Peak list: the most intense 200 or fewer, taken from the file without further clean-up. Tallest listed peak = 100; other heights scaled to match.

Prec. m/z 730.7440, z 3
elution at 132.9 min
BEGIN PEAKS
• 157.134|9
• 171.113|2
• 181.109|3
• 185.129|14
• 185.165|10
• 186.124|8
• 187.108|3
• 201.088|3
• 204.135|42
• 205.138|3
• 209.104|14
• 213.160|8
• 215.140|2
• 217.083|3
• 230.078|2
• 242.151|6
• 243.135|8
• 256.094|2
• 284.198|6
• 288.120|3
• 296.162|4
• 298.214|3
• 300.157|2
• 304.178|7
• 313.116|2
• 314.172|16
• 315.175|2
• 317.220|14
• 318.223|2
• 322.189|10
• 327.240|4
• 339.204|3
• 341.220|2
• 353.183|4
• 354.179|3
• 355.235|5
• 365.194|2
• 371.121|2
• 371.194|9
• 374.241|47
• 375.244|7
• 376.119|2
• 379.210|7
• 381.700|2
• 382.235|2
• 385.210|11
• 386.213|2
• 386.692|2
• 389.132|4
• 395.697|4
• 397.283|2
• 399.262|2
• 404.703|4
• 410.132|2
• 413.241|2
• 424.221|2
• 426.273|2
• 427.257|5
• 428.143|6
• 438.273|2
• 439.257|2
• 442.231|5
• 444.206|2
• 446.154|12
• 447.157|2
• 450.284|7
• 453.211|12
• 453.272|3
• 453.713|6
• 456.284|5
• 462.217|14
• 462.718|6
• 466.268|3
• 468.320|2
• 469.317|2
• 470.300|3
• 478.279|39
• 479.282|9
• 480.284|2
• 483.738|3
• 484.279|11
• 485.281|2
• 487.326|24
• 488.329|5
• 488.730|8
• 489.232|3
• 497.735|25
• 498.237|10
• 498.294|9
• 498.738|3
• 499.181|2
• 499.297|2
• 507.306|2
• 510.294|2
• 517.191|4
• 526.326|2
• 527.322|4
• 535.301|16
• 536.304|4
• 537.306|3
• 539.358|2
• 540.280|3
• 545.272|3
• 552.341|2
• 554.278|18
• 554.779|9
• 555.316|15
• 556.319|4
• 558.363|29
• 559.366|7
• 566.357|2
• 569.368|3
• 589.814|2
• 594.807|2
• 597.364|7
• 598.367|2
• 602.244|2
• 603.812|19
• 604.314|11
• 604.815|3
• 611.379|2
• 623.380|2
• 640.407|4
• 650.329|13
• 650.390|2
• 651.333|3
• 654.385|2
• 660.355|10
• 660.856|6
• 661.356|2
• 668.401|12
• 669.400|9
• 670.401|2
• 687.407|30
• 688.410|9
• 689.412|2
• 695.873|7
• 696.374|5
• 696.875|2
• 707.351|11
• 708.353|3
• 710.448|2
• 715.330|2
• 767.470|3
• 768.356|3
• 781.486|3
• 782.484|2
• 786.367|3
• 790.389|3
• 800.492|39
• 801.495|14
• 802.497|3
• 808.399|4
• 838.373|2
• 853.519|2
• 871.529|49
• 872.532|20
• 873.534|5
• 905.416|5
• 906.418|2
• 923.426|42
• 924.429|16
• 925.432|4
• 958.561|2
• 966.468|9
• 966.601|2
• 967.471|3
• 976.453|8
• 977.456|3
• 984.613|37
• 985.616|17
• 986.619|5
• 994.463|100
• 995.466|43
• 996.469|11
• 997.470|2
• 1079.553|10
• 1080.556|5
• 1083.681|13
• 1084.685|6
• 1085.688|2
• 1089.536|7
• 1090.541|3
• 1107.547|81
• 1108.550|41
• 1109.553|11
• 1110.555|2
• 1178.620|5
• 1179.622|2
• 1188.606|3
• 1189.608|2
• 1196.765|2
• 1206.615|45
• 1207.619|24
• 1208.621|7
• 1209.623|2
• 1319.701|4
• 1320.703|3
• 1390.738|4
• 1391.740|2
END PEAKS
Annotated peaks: y(2)+ +GK 204.135; y(3)+ +I 317.220; y(4)+ +G 374.241; y(5)+ +L 487.326; y(6)+ +A 558.363; y(7)+ +E 687.407; y(8)+ +L 800.492; y(9)+ +A 871.529; y(10)+ +I 984.613; y(11)+ +V 1083.681; y(12)+ +L 1196.765; b(2)+ +HA 209.104; b(3)+ +I 322.189; b(4)+ +G 379.210; b(5)+ +V 478.279; b(6)+ +G 535.301; b(7)+ +N[Deamidated] 650.329; b(8)+ +G 707.351; b(8)++ 354.179; b(9)+ +T 808.399; b(9)++ 404.703; b(10)+ +D 923.426; b(10)++ 462.217; b(11)+ +A 994.463; b(11)++ 497.735; b(12)+ +L 1107.547; b(12)++ 554.278; b(13)+ +V 1206.615; b(13)++ 603.812; b(14)+ +I 1319.701; b(14)++ 660.355; b(15)+ +A 1390.738; b(15)++ 695.873; y(2)-H2O+ 186.124; y(2)-NH3+ 187.108; y(5)-NH3+ 470.300; y(9)-H2O+ 853.519; y(10)-H2O+ 966.601; b(3)-H2O+ 304.178; b(9)-H2O+ 790.389; b(9)-H2O++ 395.697; b(10)-H2O+ 905.416; b(10)-H2O++ 453.211; b(11)-H2O+ 976.453; b(11)-H2O++ 488.730; b(12)-H2O+ 1089.536; b(12)-H2O++ 545.272; b(13)-H2O+ 1188.606; b(13)-H2O++ 594.807; a(2)+ 181.109; a(5)+ 450.284; a(6)+ 507.306; a(11)+ 966.468; a(12)+ 1079.553; a(13)+ 1178.620; int. AI-CO 157.134; int. IG 171.113; int. AI 185.129; int. LV-CO 185.165; int. EA 201.088; int. LV 213.160; int. LE-CO 215.140; int. TD 217.083; int. GN[Deamidated]G 230.078; int. AIG 242.151; int. LE 243.135; int. ALV 284.198; int. TDA 288.120; int. ALE-H2O 296.162; int. IAL 298.214; int. DAL 300.157; int. ALE 314.172; int. AIGV 341.220; int. ALGI 355.235; int. EALG 371.194; int. ALEA 385.210; int. N[Deamidated]GTD 389.132; int. ALVI 397.283; int. IALE 427.257; y(2)+ iso1 205.138; int. ALE iso1 315.175; y(3)+ iso1 318.223; y(4)+ iso1 375.244; int. ALEA iso1 386.213; b(10)-H2O++ iso1 453.713; b(10)++ iso1 462.718; b(5)+ iso1 479.282; b(5)+ iso2 480.284; y(5)+ iso1 488.329; b(11)-H2O++ iso1 489.232; b(11)++ iso1 498.237; b(11)++ iso2 498.738; b(6)+ iso1 536.304; b(6)+ iso2 537.306; b(12)++ iso1 554.779; y(6)+ iso1 559.366; b(13)++ iso1 604.314; b(13)++ iso2 604.815; b(7)+ iso1 651.333; b(14)++ iso1 660.856; b(14)++ iso2 661.356; y(7)+ iso1 688.410; y(7)+ iso2 689.412; b(15)++ iso1 696.374; b(15)++ iso2 696.875; b(8)+ iso1 708.353; y(8)+ iso1 801.495; y(8)+ iso2 802.497; y(9)+ iso1 872.532; y(9)+ iso2 873.534; b(10)-H2O+ iso1 906.418; b(10)+ iso1 924.429; b(10)+ iso2 925.432; a(11)+ iso1 967.471; b(11)-H2O+ iso1 977.456; y(10)+ iso1 985.616; y(10)+ iso2 986.619; b(11)+ iso1 995.466; b(11)+ iso2 996.469; b(11)+ iso3 997.470; a(12)+ iso1 1080.556; y(11)+ iso1 1084.685; y(11)+ iso2 1085.688; b(12)-H2O+ iso1 1090.541; b(12)+ iso1 1108.550; b(12)+ iso2 1109.553; b(12)+ iso3 1110.555; a(13)+ iso1 1179.622; b(13)-H2O+ iso1 1189.608; b(13)+ iso1 1207.619; b(13)+ iso2 1208.621; b(13)+ iso3 1209.623; b(14)+ iso1 1320.703; b(15)+ iso1 1391.740
Match: HAIGVGN[Deamidated]GTDALVIALEALGIGK 99%
PTMs: deamidation on N7
Elemental formula: C97H164N26O31
Calculated mass: 2189.2056 Da
Precursor mass error: +2.1 ppm
Precursor neutral mass: 2189.210 Da
Stretches of unproven order: H1-A2, G22-K23

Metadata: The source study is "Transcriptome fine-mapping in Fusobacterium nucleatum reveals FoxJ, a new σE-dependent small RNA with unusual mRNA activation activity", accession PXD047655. Sample: Fusobacterium nucleatum subsp. nucleatum ATCC 23726. The sample: strain: ATCC 23726; material: cells; genome: NZ_CP028109.1. Proteins were subjected to digestion with trypsin. MS/MS on Orbitrap Fusion, fragmentation by HCD.